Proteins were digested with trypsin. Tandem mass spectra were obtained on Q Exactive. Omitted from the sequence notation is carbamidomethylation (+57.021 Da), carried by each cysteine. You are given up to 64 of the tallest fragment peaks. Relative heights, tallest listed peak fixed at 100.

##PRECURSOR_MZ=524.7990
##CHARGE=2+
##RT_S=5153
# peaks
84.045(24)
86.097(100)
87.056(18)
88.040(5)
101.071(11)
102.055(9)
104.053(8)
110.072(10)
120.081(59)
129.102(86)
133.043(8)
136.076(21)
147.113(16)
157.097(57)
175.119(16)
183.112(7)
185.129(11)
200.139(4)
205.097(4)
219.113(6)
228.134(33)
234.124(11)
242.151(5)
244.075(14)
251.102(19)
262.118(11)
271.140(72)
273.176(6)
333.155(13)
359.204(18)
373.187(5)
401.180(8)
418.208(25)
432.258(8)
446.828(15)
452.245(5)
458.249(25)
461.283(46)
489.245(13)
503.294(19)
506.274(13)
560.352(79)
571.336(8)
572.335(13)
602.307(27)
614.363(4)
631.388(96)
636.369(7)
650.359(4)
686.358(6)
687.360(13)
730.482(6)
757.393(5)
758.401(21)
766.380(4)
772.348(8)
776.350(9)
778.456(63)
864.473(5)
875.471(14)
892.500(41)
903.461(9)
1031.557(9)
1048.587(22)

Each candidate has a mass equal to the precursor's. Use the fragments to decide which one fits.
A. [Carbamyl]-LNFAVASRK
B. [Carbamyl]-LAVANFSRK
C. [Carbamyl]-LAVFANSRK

Best fit: A

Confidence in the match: 90%
Fragment assignments:
immonium L/I: 86.097
immonium N: 87.056
immonium F: 120.081
a1: 129.102
y1: 147.113
b1: 157.097
internal FA: 219.113
internal NF-CO: 234.124
internal AVA: 242.151
internal NF: 262.118
b2: 271.140
internal NFA: 333.155
b3-NH3: 401.180
b3: 418.208
y4: 461.283
b4: 489.245
y5: 560.352
y6-NH3: 614.363
y6: 631.388
y7: 778.456
y8-NH3: 875.471
y8: 892.500
prec: 1048.587